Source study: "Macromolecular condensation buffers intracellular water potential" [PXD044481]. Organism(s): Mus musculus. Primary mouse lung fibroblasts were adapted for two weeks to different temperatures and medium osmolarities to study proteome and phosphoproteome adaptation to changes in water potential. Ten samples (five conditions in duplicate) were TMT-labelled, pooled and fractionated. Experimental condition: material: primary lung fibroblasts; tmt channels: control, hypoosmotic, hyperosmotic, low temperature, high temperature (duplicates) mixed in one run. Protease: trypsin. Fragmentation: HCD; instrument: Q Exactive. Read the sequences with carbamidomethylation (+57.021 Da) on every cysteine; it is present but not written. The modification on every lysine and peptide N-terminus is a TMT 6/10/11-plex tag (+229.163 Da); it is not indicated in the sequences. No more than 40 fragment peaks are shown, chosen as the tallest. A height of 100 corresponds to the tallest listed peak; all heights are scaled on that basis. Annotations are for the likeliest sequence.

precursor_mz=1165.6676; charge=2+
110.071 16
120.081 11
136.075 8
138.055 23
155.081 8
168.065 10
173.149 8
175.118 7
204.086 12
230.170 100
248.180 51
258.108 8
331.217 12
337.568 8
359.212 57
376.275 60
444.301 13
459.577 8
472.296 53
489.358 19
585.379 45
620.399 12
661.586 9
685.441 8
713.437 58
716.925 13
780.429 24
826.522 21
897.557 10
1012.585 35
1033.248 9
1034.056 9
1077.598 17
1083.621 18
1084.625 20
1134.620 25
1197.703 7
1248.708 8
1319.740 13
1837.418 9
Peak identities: y1 376.275; y2 489.358; y3 620.399; y4 780.429; y7 1077.598; y8 1134.620; b1 359.212; b2 472.296; b3 585.379; b4 713.437; b5 826.522; b6 897.557; b7 1012.585; b8 1083.621; a1 331.217; a2 444.301; a4 685.441; int. GP 155.081; int. ADA 258.108; intact tag 230.170; b8 13C 1084.625
Call: ELLQLADALGPSICMLK (0.99)
Calculated mass: 2329.3155 Da
Intensity explained: 72%
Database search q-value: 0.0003
From protein: Uridine 5'-monophosphate synthase (Umps, P13439)
Protein positions: 265-281
Species: Mus musculus